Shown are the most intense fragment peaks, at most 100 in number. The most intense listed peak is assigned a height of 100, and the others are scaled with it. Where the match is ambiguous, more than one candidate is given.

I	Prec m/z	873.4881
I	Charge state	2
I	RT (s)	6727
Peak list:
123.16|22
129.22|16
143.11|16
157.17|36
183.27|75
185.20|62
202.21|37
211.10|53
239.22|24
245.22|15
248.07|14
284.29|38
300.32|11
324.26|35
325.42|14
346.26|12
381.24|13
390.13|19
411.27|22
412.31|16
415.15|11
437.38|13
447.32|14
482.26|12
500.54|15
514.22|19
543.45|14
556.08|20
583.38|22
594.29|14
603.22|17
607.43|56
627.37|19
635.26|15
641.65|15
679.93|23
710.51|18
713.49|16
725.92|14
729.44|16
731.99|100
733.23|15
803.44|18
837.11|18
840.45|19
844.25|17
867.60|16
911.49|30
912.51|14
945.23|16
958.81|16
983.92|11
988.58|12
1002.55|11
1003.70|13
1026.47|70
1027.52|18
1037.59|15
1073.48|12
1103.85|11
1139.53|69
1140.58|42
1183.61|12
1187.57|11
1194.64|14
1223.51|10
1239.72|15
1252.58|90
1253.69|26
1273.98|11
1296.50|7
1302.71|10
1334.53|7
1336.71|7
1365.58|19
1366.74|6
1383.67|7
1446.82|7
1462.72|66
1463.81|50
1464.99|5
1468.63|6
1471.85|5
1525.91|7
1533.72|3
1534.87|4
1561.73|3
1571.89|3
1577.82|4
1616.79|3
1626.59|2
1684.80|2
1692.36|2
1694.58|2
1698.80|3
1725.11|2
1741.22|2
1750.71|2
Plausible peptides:
- AIVPILLDANVTTYDK (almost certain)
Modified residues: none; Chemical formula: C80H132N18O25; Precursor error: +0.3 ppm; Explained intensity: 47%; Backbone bonds with an ion: 9 of 15; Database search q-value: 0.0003; Source protein: Syntaxin-binding protein 1 (stxbp1a, A0A0R4IQM9); Residues: 389-404; Species: Danio rerio; Precursor neutral mass: 1744.962 Da
Assignments: y5 627.37, y7 840.45, y8 911.49, y9 1026.47, y10 1139.53, y11 1252.58, y12 1365.58, y13 1462.72, y13++ 731.99, y14 1561.73, b2 185.20, b3 284.29, b4 381.24, b6 607.43, y1-H2O 129.22, b10-H2O 1002.55, b10-NH3 1003.70, a2 157.17, a15 1571.89, y8 iso1 912.51, y9 iso1 1027.52, y10 iso1 1140.58, y11 iso1 1253.69, y12 iso1 1366.74, y13 iso1 1463.81

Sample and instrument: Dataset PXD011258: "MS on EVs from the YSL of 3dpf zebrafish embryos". Taxon: Danio rerio. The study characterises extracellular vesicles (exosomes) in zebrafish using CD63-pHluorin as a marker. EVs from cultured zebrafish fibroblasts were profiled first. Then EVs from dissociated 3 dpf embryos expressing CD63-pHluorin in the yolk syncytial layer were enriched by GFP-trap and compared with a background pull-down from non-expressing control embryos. Sample conditions: material: extracellular vesicles. Protease used: trypsin. Fragmentation: HCD; instrument: LTQ Orbitrap. Expect fragment mass errors of up to 0.5 m/z.